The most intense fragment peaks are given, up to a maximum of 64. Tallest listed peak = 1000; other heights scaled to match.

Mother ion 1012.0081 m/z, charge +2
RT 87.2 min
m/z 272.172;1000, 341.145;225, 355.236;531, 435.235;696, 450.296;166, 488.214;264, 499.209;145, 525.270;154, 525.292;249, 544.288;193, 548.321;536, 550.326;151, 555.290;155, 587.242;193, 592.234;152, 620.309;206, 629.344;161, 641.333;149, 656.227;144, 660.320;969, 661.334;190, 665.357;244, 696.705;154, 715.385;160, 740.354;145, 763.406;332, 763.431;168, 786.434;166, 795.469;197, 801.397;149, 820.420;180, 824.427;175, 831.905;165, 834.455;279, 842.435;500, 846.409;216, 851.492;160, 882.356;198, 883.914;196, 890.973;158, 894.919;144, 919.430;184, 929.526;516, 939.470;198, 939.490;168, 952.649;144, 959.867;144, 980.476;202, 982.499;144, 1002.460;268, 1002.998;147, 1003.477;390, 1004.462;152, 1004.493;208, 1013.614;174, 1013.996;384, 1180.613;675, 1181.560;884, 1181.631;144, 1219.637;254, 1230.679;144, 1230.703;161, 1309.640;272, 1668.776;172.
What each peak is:
272.172	y2 +PR
435.235	y3 +Y
548.321	y4 +L
763.406	y6 +SQ
834.455	y7 +A
1181.560	y10 +PVC[+47.9847]
1309.640	y11 +Q
1668.776	y14 +PDF
355.236	b3 +LLQ
842.435	b7
939.490	b8 +P
824.427	b7-H2O
1002.998	parent-H2O 2+
1003.477	parent-NH3 2+
341.145	internal QPD
488.214	internal QPDF
Potential peptides:
1. LLQPDFQPVC[+47.9847]ASQLYPR: 85%
PTMs: trioxidation on C10; Elemental formula: C90H139N23O28S; Monoisotopic mass: 2021.9881 Da; Error: +6.7 ppm; Intensity explained: 39%; Backbone bonds with an ion: 9 of 16; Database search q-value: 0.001; Order not shown by the fragments: L1-Q3, P4-F6, V9-C10, S12-Q13, P16-R17

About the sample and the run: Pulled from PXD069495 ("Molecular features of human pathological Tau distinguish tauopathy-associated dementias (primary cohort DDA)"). Biological source: Homo sapiens. Sample details: material: cerebral cortex; clinical group: chronic traumatic encephalopathy; extract: sarkosyl-insoluble fraction. The proteins were cleaved with trypsin. The measurements were made on timsTOF Pro.